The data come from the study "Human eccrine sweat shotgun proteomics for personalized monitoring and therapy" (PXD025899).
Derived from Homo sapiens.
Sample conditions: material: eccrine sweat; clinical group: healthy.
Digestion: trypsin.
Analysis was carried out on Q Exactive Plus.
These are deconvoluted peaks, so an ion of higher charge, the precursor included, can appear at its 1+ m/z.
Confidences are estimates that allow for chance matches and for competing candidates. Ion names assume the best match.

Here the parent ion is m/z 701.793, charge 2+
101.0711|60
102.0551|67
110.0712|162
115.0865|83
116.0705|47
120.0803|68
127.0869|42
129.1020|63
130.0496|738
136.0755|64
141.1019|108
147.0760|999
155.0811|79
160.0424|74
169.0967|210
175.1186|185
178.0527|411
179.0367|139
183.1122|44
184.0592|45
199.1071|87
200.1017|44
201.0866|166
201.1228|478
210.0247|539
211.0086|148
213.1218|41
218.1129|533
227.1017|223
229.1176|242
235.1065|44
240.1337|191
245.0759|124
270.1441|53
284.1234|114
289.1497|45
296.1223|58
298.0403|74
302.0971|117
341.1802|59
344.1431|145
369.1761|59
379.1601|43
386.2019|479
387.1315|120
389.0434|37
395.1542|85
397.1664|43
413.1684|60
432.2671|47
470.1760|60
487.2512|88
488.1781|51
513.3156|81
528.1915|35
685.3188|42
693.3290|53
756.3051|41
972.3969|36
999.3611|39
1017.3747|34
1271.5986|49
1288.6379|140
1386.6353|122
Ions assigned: 147.0760 y1, 218.1129 y2, 289.1497 y3, 386.2019 y4, 487.2512 y5, 229.1176 b2, 344.1431 b3, 756.3051 b7, 1017.3747 b9, 130.0496 y1-NH3, 200.1017 y2-H2O, 201.0866 y2-NH3, 369.1761 y4-NH3, 999.3611 b9-H2O, 201.1228 a2, 127.0869 int. GP-CO, 141.1019 int. PA-CO, 155.0811 int. GP, 169.0967 int. PA, 199.1071 int. TP, 227.1017 int. PE, 240.1337 int. PAA, 245.0759 int. DE, 270.1441 int. TPA, 284.1234 int. EGP, 302.0971 int. DEG, 341.1802 int. TPAA, 387.1315 int. PEC(+57.02), 413.1684 int. EGPE, 488.1781 int. PEC(+57.02)T, 101.0711 Q immonium, 102.0551 E immonium
What it could be:
1. DLDEGPEC(+57.02)TPAAQ 99%
Species: Homo sapiens
Peptide ends: one end was not made by the enzyme